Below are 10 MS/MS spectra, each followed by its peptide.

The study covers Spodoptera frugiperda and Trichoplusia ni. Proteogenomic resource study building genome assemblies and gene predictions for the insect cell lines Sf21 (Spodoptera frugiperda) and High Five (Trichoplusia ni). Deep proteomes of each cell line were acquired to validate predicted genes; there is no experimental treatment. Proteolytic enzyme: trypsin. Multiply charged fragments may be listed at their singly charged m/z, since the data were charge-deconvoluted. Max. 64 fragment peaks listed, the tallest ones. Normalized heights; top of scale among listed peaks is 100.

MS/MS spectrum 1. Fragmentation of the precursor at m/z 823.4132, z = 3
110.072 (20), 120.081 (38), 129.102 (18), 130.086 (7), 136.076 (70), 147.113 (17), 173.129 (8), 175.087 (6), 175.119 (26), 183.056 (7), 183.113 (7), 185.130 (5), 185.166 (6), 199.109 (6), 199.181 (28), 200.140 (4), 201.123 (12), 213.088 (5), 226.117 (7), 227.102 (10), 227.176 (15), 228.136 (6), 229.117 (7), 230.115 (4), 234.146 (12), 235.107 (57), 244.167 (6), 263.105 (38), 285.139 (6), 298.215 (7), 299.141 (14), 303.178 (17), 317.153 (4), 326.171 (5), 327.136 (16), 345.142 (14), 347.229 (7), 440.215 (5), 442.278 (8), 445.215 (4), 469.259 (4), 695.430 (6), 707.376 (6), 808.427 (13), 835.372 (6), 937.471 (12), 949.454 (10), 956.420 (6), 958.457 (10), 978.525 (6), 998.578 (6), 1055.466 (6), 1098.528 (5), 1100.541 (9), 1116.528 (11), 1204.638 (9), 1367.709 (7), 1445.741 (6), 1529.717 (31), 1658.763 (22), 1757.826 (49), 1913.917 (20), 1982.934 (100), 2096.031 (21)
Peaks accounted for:
147.113: y1
234.146: y2
347.229: y3
707.376: y6
808.427: y7
937.471: y8
1100.541: y9
227.176: b2
298.215: b3
695.430: b6
1204.638: b11
1367.709: b12
129.102: y1-18
130.086: y1-17
199.181: a2
469.259: internal-ALFH
110.072: immonium H
120.081: immonium F
136.076: immonium Y
Sequence: ILALFHPDAPEYYETC[Carbamidomethyl]SLLSK isolated at M+1, probability 99%
Mods: carbamidomethylation on C16 | Monoisotopic mass: 2466.2141 Da | Neutral mass: 2467.218 Da (M+1 peak)

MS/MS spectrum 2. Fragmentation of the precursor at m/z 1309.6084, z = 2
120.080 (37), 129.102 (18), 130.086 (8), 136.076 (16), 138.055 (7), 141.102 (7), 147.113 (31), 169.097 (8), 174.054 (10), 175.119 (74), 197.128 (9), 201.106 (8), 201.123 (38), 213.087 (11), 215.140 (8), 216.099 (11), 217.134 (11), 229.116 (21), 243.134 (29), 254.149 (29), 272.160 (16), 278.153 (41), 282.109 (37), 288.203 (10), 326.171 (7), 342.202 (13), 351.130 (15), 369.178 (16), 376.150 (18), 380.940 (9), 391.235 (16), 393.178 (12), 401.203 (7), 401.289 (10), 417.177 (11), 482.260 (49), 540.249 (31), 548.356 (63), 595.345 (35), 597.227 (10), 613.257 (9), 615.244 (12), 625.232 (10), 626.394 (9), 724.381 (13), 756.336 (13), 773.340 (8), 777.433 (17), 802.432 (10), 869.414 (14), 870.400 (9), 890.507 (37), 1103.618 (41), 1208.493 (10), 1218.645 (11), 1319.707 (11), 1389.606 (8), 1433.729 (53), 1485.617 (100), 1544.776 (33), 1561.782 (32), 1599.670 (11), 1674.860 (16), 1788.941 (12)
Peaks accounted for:
147.113: y1
278.153: y2
393.178: y3
540.249: y4
869.414: y7
1485.617: y12
1599.670: y13
229.116: b2
342.202: b3
129.102: y1-18
130.086: y1-17
376.150: y3-17
482.260: b5-18
595.345: b6-18
724.381: b7-18
201.123: a2
254.149: internal-LGT-18
272.160: internal-LGT
401.203: internal-GTIE
120.080: immonium F
136.076: immonium Y
Sequence: DILGTIEYLNPEEC[Carbamidomethyl]TSEIFDMK isolated at M+1, probability 90%
Mods: carbamidomethylation on C14 | Monoisotopic mass: 2616.1975 Da | Neutral mass: 2617.202 Da (M+1 peak)

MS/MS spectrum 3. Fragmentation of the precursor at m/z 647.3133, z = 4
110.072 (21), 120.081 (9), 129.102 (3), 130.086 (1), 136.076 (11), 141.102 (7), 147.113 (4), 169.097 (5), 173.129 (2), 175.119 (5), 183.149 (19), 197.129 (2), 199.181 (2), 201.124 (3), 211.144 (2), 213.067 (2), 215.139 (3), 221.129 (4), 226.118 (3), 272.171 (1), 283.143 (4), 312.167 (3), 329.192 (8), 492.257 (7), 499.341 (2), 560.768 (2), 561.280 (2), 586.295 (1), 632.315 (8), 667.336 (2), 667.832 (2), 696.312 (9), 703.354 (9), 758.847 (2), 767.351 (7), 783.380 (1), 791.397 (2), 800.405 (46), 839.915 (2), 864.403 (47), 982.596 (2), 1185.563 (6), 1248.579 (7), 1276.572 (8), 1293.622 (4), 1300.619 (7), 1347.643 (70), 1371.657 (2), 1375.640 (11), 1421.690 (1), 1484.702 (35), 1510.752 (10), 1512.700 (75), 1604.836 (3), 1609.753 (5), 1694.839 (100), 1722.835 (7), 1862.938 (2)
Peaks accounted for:
175.119: y1
329.192: y3
492.257: y4
696.312: y6
767.351: y7
864.403: y8
1276.572: b11
1375.640: b12
1512.700: b13
1609.753: b14
1722.835: b15
312.167: y3-17
632.315: y6-64
703.354: y7-64
800.405: y8-64
1293.622: y12-17
1248.579: a11
1347.643: a12
1484.702: a13
1694.839: a15
226.118: internal-PAG
110.072: immonium H
136.076: immonium Y
Sequence: AAPIY[Phospho]NPVIPC[Carbamidomethyl]VHPIPAGM[Oxidation]YPGR, probability 85%
Mods: phosphorylation on Y5, carbamidomethylation on C11 and oxidation on M19 | Monoisotopic mass: 2585.2324 Da | Taxon: Spodoptera frugiperda | Neutral mass: 2585.224 Da

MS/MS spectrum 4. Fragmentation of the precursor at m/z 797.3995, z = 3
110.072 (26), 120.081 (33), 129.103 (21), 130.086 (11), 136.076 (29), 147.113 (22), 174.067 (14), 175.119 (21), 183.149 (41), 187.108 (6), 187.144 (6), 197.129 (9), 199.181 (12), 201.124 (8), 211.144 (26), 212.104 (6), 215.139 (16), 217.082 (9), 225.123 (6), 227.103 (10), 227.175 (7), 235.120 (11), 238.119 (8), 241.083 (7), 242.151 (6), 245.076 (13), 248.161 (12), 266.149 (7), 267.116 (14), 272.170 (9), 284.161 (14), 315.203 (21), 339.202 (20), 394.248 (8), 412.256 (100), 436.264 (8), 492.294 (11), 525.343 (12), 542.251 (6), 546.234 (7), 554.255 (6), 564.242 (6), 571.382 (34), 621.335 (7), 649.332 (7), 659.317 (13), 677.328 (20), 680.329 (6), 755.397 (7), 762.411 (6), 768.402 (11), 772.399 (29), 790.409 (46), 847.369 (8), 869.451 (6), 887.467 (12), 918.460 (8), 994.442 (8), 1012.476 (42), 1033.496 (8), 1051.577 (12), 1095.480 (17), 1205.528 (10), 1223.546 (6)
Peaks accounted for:
147.113: y1
315.203: y3
412.256: y4
525.343: y5
755.397: y7
918.460: y8
1033.496: y9
564.242: b5
677.328: b6
790.409: b7
887.467: b8
129.103: y1-18
130.086: y1-17
201.124: y2-17
394.248: y4-18
241.083: b2-18
546.234: b5-18
659.317: b6-18
772.399: b7-18
869.451: b8-18
649.332: a6
183.149: internal-LP-28
199.181: internal-LL-28
211.144: internal-LP
217.082: internal-ED-28
227.175: internal-LL
235.120: internal-PH
242.151: internal-LQ
245.076: internal-ED
266.149: internal-PPA
339.202: internal-PLQ
680.329: internal-PPLQED
110.072: immonium H
136.076: immonium Y
Sequence: EEAPHLLPPLQEDYDDLPPAK isolated at M+3, probability 99%
Mods: none | Monoisotopic mass: 2386.1693 Da | Neutral mass: 2389.177 Da (M+3 peak)

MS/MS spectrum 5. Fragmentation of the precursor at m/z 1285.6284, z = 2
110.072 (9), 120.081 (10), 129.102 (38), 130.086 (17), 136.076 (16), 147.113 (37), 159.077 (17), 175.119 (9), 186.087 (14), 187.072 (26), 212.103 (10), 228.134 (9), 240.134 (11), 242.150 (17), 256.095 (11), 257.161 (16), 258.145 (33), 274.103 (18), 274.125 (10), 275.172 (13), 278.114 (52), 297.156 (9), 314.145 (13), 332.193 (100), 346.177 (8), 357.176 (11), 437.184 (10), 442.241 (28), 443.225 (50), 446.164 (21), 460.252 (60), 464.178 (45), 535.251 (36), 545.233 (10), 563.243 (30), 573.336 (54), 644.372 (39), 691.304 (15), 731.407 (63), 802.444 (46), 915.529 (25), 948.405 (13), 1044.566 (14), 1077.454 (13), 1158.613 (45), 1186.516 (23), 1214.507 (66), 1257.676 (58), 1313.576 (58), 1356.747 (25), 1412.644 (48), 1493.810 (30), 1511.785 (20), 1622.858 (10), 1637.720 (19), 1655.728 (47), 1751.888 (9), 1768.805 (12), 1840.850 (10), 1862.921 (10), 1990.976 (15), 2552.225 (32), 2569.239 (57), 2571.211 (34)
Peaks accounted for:
147.113: y1
275.172: y2
332.193: y3
460.252: y4
573.336: y5
644.372: y6
731.407: y7
802.444: y8
915.529: y9
1044.566: y10
1158.613: y11
1257.676: y12
1356.747: y13
1493.810: y14
1622.858: y15
1751.888: y16
187.072: b2
274.103: b3
464.178: b4
563.243: b5
691.304: b6
948.405: b8
1077.454: b9
1214.507: b10
1313.576: b11
1412.644: b12
1655.728: b14
1768.805: b15
129.102: y1-18
130.086: y1-17
257.161: y2-18
258.145: y2-17
442.241: y4-18
443.225: y4-17
1862.921: y17-17
1990.976: y18-17
256.095: b3-18
446.164: b4-18
545.233: b5-18
1637.720: b14-18
159.077: a2
535.251: a5
1186.516: a10
186.087: internal-QG
228.134: internal-VQ
242.150: internal-LQ
278.114: internal-SW[Trp->Kynurenin]
314.145: internal-QGQ
357.176: internal-NEL
110.072: immonium H
Sequence: DASW[Trp->Kynurenin]VQQEEHVVNELASALQGQK, probability 90%
Mods: oxidation to kynurenine on W4 | Monoisotopic mass: 2569.2409 Da | Neutral mass: 2569.242 Da

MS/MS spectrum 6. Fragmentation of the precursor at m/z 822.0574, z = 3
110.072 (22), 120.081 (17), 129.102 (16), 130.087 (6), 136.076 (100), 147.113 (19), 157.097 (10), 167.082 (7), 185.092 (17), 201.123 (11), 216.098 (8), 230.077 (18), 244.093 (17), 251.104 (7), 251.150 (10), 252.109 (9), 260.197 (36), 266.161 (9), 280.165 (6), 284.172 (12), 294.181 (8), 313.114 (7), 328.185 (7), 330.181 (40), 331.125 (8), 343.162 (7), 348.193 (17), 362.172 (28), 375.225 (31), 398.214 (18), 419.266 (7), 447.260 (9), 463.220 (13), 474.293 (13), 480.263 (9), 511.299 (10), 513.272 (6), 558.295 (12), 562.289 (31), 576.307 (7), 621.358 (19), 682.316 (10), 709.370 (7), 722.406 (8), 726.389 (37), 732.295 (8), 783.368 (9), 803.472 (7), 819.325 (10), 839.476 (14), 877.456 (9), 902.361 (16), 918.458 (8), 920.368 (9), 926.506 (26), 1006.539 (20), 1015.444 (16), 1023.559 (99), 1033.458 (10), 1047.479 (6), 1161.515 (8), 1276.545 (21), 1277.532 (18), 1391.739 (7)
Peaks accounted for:
147.113: y1
284.172: y2
398.214: y3
511.299: y4
726.389: y6
839.476: y7
926.506: y8
1023.559: y9
230.077: b2
331.125: b3
732.295: b6
819.325: b7
920.368: b8
1033.458: b9
1161.515: b10
1276.545: b11
129.102: y1-18
130.087: y1-17
266.161: y2-18
1006.539: y9-17
313.114: b3-18
902.361: b8-18
1015.444: b9-18
157.097: internal-PS-28
167.082: internal-PS-18
185.092: internal-PS
201.123: internal-SI
216.098: internal-NT
244.093: internal-QD
252.109: internal-NH
110.072: immonium H
136.076: immonium Y
Sequence: DNTYTHSTLQDYPSISQINHK isolated at M+2, probability 99%
Mods: none | Monoisotopic mass: 2461.1510 Da | Neutral mass: 2463.150 Da (M+2 peak)

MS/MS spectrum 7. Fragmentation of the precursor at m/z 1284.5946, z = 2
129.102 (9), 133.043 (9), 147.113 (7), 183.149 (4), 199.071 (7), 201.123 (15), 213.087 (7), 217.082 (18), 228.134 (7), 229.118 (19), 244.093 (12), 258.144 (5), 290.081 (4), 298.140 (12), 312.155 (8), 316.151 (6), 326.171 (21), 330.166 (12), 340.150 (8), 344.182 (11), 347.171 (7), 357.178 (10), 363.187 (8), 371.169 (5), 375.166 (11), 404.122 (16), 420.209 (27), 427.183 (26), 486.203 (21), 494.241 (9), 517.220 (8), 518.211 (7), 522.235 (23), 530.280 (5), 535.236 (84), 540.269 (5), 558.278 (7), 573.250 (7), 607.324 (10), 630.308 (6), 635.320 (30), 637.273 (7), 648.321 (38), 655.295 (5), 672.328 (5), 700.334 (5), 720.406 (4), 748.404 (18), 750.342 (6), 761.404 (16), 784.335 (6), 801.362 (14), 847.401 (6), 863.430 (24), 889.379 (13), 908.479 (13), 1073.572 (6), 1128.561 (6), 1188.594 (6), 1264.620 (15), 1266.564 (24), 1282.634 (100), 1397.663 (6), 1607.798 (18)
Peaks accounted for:
147.113: y1
363.187: y3
420.209: y4
535.236: y5
648.321: y6
761.404: y7
908.479: y8
1128.561: y10
1282.634: y12
1397.663: y13
1607.798: y15
229.118: b2
316.151: b3
558.278: b5
801.362: b7
129.102: y1-18
258.144: y2-18
517.220: y5-18
518.211: y5-17
630.308: y6-18
1264.620: y12-18
298.140: b3-18
427.183: b4-18
540.269: b5-18
655.295: b6-17
784.335: b7-17
201.123: a2
530.280: a5
199.071: internal-SE-18
213.087: internal-DP
217.082: internal-SE
228.134: internal-LN
244.093: internal-NE
290.081: internal-EC[Carbamidomethyl]
312.155: internal-LSE-18
326.171: internal-PLD
330.166: internal-LSE
357.178: internal-ELN
375.166: internal-PGGY
404.122: internal-NEC[Carbamidomethyl]
486.203: internal-C[Carbamidomethyl]PLD
522.235: internal-PGGYF
635.320: internal-PGGYFI
133.043: immonium C(cam)
Sequence: DLSELNEC[Carbamidomethyl]PLDPGGYFIIN[Deamidated]GSEK, probability 99%
Mods: carbamidomethylation on C8 and deamidation on N19 | Monoisotopic mass: 2567.1738 Da | Neutral mass: 2567.175 Da

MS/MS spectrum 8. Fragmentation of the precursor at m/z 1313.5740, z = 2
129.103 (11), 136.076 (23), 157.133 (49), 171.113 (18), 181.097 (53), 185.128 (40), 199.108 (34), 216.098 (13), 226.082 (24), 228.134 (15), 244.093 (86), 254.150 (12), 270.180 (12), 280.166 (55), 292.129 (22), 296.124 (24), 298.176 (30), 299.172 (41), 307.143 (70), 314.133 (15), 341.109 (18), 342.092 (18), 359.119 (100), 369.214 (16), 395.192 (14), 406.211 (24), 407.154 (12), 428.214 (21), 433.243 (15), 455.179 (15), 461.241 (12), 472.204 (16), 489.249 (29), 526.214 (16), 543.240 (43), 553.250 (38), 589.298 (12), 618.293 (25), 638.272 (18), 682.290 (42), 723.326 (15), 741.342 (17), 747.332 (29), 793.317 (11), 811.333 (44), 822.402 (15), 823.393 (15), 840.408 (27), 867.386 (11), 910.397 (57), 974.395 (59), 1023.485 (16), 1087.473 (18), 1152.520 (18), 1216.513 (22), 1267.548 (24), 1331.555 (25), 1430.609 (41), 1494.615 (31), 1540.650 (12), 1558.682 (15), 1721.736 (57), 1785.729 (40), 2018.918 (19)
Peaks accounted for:
307.143: y2
406.211: y3
553.250: y4
682.290: y5
811.333: y6
974.395: y7
1087.473: y8
1216.513: y9
1331.555: y10
1494.615: y11
1785.729: y13
185.128: b2
299.172: b3
428.214: b4
543.240: b5
741.342: b7
840.408: b8
129.103: y1-18
489.249: y4-64
618.293: y5-64
747.332: y6-64
793.317: y6-18
910.397: y7-64
1023.485: y8-64
1152.520: y9-64
1267.548: y10-64
1430.609: y11-64
1558.682: y12-64
1721.736: y13-64
526.214: b5-17
723.326: b7-18
822.402: b8-18
823.393: b8-17
157.133: a2
171.113: internal-PT-28
181.097: internal-PT-18
199.108: internal-PT
216.098: internal-NE-28
226.082: internal-NE-18
228.134: internal-LN
244.093: internal-NE
280.166: internal-PTV-18
292.129: internal-YQ
296.124: internal-DPT-18
298.176: internal-PTV
314.133: internal-DPT
341.109: internal-NED-18
359.119: internal-NED
407.154: internal-QYD
461.241: internal-PTVY
472.204: internal-LNED
589.298: internal-PTVYQ
136.076: immonium Y
Sequence: ALNEDPTVYQYDEIYEEM[Oxidation]VC[Carbamidomethyl]K isolated at M+1, probability 99%
Mods: oxidation on M18 and carbamidomethylation on C20 | Monoisotopic mass: 2624.1298 Da | Neutral mass: 2625.133 Da (M+1 peak)

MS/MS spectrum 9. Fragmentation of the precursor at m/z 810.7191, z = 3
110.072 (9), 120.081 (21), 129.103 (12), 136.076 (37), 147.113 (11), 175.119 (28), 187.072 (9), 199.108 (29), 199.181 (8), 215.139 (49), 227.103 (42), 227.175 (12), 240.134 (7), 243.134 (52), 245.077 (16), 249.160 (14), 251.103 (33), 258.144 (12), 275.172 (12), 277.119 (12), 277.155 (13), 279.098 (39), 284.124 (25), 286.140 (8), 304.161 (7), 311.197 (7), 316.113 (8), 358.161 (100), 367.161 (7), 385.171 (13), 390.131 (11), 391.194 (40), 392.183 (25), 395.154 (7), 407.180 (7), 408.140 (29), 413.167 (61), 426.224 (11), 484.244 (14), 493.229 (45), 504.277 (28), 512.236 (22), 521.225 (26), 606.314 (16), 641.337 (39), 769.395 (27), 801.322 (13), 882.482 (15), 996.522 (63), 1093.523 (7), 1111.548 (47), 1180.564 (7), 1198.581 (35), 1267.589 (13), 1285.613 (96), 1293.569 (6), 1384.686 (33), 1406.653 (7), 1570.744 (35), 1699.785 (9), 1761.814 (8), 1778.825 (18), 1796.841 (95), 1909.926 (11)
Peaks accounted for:
175.119: y1
304.161: y2
391.194: y3
504.277: y4
641.337: y5
769.395: y6
882.482: y7
996.522: y8
1111.548: y9
1198.581: y10
1285.613: y11
1384.686: y12
1570.744: y14
1699.785: y15
1796.841: y16
1909.926: y17
243.134: b2
358.161: b3
521.225: b4
1180.564: y10-18
1778.825: y16-18
215.139: a2
493.229: a4
187.072: internal-EG
199.108: internal-PE-28
227.103: internal-PE
245.077: internal-ED
249.160: internal-YL-28
251.103: internal-DY-28
277.155: internal-YL
279.098: internal-DY
284.124: internal-PEG
286.140: internal-GEV
316.113: internal-EGE
390.131: internal-EDY-18
392.183: internal-DYL
408.140: internal-EDY
413.167: internal-PEGE
512.236: internal-PEGEV
110.072: immonium H
136.076: immonium Y
Sequence: LEDYLPEGEVSSN[Deamidated]NIQHISER, probability 95%
Mods: deamidation on N13 | Monoisotopic mass: 2429.1347 Da | Taxon: Spodoptera frugiperda | Neutral mass: 2429.135 Da

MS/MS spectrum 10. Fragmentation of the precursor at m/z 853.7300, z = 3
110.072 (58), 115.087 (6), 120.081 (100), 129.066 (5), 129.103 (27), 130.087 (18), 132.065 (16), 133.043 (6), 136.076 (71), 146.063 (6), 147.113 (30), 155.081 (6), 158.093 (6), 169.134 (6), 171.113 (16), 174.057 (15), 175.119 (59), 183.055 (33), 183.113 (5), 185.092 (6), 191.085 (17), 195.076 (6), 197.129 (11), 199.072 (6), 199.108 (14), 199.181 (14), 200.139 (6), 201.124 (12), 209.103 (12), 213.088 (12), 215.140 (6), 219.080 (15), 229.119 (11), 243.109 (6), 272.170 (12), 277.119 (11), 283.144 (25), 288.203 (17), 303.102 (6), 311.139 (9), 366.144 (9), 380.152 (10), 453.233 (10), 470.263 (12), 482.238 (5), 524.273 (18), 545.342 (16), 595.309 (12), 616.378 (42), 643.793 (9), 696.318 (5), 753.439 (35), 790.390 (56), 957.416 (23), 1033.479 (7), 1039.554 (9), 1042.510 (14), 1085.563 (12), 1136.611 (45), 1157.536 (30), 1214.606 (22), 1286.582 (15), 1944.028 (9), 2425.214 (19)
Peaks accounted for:
175.119: y1
545.342: y5
616.378: y6
753.439: y7
1042.510: y9
1157.536: y10
1286.582: y11
643.793: y11^2
158.093: y1-17
213.088: b2-18
110.072: immonium H
120.081: immonium F
133.043: immonium C(cam)
Sequence: ETGLAHLC[Carbamidomethyl]EFIEDC[Carbamidomethyl]EHASLAVR isolated at M+2, probability 90%
Mods: carbamidomethylation on C8 and carbamidomethylation on C14 | Monoisotopic mass: 2556.1737 Da | Neutral mass: 2558.168 Da (M+2 peak)